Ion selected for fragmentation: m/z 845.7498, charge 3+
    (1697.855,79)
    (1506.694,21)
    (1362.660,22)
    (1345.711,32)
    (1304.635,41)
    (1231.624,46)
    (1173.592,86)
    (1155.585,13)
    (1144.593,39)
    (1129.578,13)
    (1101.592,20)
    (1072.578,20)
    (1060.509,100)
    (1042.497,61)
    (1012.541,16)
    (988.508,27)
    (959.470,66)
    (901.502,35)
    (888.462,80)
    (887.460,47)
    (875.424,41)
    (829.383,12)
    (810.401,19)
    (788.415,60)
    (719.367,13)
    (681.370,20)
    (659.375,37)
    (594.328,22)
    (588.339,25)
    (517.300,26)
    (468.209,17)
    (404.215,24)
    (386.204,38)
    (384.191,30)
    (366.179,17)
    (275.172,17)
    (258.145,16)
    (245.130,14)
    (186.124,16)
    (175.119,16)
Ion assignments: [(1060.509, "b9"), (1173.592, "b10"), (959.470, "b8"), (1042.497, "b9-H2O"), (788.415, "y7"), (1231.624, "y11"), (1304.635, "b11"), (1144.593, "y10"), (386.204, "y3-H2O"), (659.375, "y6"), (901.502, "y8"), (517.300, "y4"), (588.339, "y5"), (404.215, "y3"), (1362.660, "y12"), (1506.694, "b13"), (681.370, "b6"), (275.172, "y2"), (258.145, "y2-NH3"), (1012.541, "y9-NH3"), (186.124, "a2"), (1155.585, "b10-H2O")]
Candidate: NVDRPVYDTLMSDQLEAAIEQK
P(correct): 99%
Could also be: none
Modified residues: none | Mass error: -1.9 ppm | Matched intensity: 61% | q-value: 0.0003 | Protein's organism: Streptomyces rimosus | Neutral mass: 2534.228 Da | Order not shown by the fragments: N1-V6, Y7-D8, Q21-K22

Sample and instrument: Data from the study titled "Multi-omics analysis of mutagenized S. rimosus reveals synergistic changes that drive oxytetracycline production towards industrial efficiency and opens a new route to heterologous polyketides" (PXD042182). In terms of species, the sample is from Streptomyces rimosus subsp. rimosus. Sample details: material: cells. The peptides come from proteins digested with trypsin. For these measurements the instrument was Q Exactive HF. Charge deconvolution was applied to those fragments whose charge was readable.